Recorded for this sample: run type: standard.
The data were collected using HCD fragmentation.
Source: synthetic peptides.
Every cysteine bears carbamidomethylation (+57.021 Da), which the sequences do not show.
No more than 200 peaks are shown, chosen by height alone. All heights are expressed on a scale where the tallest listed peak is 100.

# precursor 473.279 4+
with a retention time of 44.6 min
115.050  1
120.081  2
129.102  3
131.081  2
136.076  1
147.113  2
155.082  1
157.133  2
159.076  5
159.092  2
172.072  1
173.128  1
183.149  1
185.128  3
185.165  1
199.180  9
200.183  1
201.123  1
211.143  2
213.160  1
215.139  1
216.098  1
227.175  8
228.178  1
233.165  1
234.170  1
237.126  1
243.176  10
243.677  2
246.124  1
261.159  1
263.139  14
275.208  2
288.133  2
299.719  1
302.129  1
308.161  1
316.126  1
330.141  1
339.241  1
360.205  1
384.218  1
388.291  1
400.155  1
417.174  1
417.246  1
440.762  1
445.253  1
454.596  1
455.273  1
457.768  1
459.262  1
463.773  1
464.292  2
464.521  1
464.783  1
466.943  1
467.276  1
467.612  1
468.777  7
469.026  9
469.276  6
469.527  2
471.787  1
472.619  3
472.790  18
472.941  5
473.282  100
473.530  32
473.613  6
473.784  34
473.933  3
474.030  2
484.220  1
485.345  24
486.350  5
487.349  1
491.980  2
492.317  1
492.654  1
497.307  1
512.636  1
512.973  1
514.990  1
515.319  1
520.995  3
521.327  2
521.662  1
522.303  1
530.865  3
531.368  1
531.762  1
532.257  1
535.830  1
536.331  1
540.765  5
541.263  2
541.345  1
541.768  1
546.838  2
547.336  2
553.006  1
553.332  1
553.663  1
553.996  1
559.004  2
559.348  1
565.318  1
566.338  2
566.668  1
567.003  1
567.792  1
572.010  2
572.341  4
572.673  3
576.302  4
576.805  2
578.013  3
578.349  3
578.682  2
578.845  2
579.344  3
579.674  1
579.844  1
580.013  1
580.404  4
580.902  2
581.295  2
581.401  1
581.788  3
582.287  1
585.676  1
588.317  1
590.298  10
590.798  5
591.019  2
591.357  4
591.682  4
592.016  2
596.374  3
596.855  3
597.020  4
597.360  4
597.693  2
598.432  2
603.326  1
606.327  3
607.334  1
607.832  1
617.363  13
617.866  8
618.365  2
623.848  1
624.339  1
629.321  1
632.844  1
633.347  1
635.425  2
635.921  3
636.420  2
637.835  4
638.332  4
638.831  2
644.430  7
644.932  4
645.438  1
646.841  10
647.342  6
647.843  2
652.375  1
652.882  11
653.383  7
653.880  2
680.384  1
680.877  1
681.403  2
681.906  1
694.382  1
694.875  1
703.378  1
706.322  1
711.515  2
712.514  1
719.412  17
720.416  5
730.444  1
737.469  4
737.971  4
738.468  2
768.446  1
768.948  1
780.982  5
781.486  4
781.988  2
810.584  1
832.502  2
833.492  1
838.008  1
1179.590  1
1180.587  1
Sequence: TGGNSWQVHLVLLPIKK
Probability: 99%
Lower-ranked matches: none
Mods: none | Molecular formula: C88H144N24O22 | Monoisotopic mass: 1889.0887 Da | Matched intensity: 64% | Measured neutral mass: 1889.087 Da | Order taken from the database: none
Peak labels:
115.050: int(GG)
129.102: y1-H2O
131.081: a2
147.113: y1
159.076: b2
159.092: immonium W
172.072: int(GN)
183.149: int(LP-CO)
185.165: int(LV-CO)
199.180: int(LL-CO)
200.183: int(LL-CO) iso1
211.143: int(LP)
213.160: int(LV)
216.098: b3
227.175: int(LL)
228.178: int(LL) iso1
243.176: y4²⁺
243.677: y4²⁺ iso1
275.208: y2
299.719: y5²⁺
316.126: int(GGNS)
330.141: b4
339.241: int(PIK)
388.291: y3
417.174: b5
468.777: precursor-H2O⁴⁺
469.026: precursor-NH3⁴⁺
469.276: precursor-NH3⁴⁺ iso1
469.527: precursor-NH3⁴⁺ iso2
473.282: precursor⁴⁺
473.530: precursor⁴⁺ iso1
473.784: precursor⁴⁺ iso2
474.030: precursor⁴⁺ iso3
484.220: b9²⁺
485.345: y4
486.350: y4 iso1
487.349: y4 iso2
491.980: y12³⁺
492.317: y12³⁺ iso1
492.654: y12³⁺ iso2
520.995: y13³⁺
521.327: y13³⁺ iso1
521.662: y13³⁺ iso2
530.865: y9²⁺
531.368: y9²⁺ iso1
531.762: b10-H2O²⁺
532.257: b10-NH3²⁺
540.765: b10²⁺
541.263: b10²⁺ iso1
541.768: b10²⁺ iso2
559.004: y14³⁺
578.013: y15³⁺
578.349: y15³⁺ iso1
578.682: y15³⁺ iso2
580.404: y10²⁺
580.902: y10²⁺ iso1
581.295: b11-H2O²⁺
581.401: y10²⁺ iso2
581.788: b11-NH3²⁺
582.287: b11-NH3²⁺ iso1
590.298: b11²⁺
590.798: b11²⁺ iso1
597.020: y16³⁺
598.432: y5
635.921: y11-NH3²⁺
636.420: y11-NH3²⁺ iso1
637.835: b12-H2O²⁺
638.332: b12-NH3²⁺
638.831: b12-NH3²⁺ iso1
644.430: y11²⁺
644.932: y11²⁺ iso1
645.438: y11²⁺ iso2
646.841: b12²⁺
647.342: b12²⁺ iso1
647.843: b12²⁺ iso2
694.382: b13-H2O²⁺
694.875: b13-NH3²⁺
703.378: b13²⁺
711.515: y6
712.514: y6 iso1
737.469: y12²⁺
737.971: y12²⁺ iso1
738.468: y12²⁺ iso2
780.982: y13²⁺
781.486: y13²⁺ iso1
781.988: y13²⁺ iso2
810.584: y7
838.008: y14²⁺
1179.590: b11
1180.587: b11 iso1